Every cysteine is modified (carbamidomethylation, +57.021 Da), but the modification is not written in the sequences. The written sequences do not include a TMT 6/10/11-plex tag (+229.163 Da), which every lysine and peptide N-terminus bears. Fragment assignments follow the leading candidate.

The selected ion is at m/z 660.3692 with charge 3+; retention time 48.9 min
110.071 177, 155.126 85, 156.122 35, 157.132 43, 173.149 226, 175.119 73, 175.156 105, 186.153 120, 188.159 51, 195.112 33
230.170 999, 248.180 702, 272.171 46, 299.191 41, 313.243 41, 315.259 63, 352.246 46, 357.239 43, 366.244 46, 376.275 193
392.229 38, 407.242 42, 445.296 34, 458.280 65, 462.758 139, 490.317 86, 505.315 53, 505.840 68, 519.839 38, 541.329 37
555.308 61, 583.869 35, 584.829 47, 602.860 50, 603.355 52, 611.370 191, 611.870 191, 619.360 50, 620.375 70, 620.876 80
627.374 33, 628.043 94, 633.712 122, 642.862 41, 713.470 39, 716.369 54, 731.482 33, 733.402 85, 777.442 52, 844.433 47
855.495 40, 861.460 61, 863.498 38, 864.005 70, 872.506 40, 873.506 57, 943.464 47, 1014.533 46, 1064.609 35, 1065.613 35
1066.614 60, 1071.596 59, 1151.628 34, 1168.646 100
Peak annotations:
ion	m/z
tag ion	230.17
y1+	376.28
y8+	1168.65
y4+	733.40
y5+	861.46
y7+	1071.60
y4-NH3+	716.37
y2+	505.32
y3+	619.36
y5-NH3+	844.43
y8++	584.83
b3-H3PO4++	357.24
b3-H3PO4+	713.47
y8-NH3+	1151.63
Assignment: S[+79.9663]GKPPLQNNEK
Probability correct: 90%
Competing matches: none in contention
Modified residues: phosphorylation on S1; Elemental formula: C75[13C]12H147N19[15N]3O27P; Theoretical neutral mass: 1978.0857 Da; Cleavages seen: 7 of 10; Source protein: ATP-binding cassette sub-family D member 3 (ABCD3, P28288); Residues: 40-50; Taxon: Homo sapiens; Observed mass: 1978.086 Da; Order taken from the database: S1-K3, P5-L6

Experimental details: Source species: Homo sapiens. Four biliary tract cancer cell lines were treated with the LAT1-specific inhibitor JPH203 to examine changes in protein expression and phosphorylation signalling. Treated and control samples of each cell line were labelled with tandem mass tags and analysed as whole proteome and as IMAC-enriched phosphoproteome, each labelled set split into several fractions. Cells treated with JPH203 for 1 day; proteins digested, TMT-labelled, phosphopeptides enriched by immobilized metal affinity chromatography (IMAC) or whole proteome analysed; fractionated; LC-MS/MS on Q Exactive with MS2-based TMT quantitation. Sample details: strain: HuCCT1; material: biliary tract cancer cells; extract: IMAC phosphopeptide enrichment. Peptides were generated by digestion with trypsin. Mass spectrometer: Q Exactive.